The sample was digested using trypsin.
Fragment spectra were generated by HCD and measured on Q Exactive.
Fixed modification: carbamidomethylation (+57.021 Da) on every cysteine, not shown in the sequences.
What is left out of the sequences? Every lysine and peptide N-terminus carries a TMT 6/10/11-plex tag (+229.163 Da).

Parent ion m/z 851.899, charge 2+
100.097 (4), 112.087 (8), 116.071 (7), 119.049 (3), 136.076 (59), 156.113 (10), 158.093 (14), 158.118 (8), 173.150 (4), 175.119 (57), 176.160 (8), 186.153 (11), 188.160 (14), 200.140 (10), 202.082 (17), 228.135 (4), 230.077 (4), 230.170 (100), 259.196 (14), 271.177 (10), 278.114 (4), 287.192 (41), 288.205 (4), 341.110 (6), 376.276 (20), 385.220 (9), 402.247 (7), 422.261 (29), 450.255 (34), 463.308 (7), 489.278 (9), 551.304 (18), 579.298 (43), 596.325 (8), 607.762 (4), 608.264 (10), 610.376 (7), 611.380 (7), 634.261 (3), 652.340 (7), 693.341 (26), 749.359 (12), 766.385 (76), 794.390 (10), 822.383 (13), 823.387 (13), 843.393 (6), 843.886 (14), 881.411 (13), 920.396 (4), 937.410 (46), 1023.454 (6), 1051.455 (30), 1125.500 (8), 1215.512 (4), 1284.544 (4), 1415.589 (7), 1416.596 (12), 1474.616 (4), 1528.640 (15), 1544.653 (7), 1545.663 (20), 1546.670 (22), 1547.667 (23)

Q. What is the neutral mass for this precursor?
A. Mass (neutral) 1701.783 Da, computed as (m/z − 1.00728) × 2.

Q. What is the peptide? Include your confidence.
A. GYENEDNYSNIR (0.99)

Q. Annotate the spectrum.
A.
112.087	immonium R-NH3
136.076	immonium Y
158.093	y1-NH3
175.119	y1
200.140	int. NI-CO
202.082	int. SN
228.135	int. NI
230.077	int. DN
230.170	intact tag
259.196	a1
271.177	y2-NH3
278.114	int. NY
287.192	b1
288.205	y2
385.220	y3-NH3
402.247	y3
422.261	a2
450.255	b2
489.278	y4
551.304	a3
579.298	b3
652.340	y5
693.341	b4
749.359	y6-NH3
766.385	y6
794.390	a5
822.383	b5
823.387	b5 isotope
881.411	y7
937.410	b6
1023.454	a7
1051.455	b7
1415.589	b10
1416.596	y11

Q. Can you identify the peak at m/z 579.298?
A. Peak at m/z 579.298, assigned b3: the first 3 residues (GYE), charge 1+.

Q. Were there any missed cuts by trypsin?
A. Zero.